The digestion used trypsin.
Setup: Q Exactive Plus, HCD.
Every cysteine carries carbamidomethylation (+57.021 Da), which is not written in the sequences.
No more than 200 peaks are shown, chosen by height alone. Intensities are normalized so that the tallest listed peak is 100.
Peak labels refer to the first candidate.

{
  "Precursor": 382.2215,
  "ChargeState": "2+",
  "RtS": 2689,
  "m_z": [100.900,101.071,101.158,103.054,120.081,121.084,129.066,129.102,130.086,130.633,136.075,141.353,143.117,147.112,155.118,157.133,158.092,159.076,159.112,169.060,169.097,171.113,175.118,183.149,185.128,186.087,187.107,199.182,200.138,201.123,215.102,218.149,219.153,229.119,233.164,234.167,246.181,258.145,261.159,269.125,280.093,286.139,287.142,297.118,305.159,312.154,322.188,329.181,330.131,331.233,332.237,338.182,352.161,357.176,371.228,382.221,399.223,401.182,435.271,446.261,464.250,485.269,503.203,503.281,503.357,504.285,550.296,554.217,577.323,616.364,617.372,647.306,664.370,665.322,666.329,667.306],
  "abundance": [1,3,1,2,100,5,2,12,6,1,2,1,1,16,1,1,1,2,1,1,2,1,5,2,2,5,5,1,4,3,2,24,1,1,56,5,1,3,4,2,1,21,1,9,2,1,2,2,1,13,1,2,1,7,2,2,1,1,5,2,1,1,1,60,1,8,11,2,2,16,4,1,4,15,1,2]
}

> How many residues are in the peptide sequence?
Length: 7 residues.

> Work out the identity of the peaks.
120.08,imm(F)
503.28,y5
233.16,a2
218.15,y2
286.14,internal IGD
147.11,y1
616.36,y6
331.23,y3
129.10,y1-H2O
504.29,y5 isotope
357.18,internal GDIA
130.09,y1-NH3
121.08,imm(F) isotope
234.17,a2 isotope
261.16,b2
200.14,y2-H2O
617.37,y6 isotope
201.12,y2-NH3
382.22,precursor 2+
185.13,internal IA
446.26,y4
287.14,internal IGD isotope
219.15,y2 isotope
332.24,y3 isotope
399.22,internal IGDI
157.13,internal IA-CO
229.12,internal DI
143.12,internal IG-CO
485.27,y5-H2O
171.11,internal IG

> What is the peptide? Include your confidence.
1) FIGDIAK	very likely, 95%

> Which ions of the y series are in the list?
y1, y2, y3, y4, y5 and y6.

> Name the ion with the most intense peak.
m/z: 120.081 | Ion: imm(F) | Description: the immonium ion of phenylalanine

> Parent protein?
ATP-grasp domain-containing protein (AXG93_1655s1050, A0A176W184), residues 215 to 221 (not unique: other genes encoding it, 1).

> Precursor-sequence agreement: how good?
Calculated m/z 382.2211 implies an error of +1.1 ppm.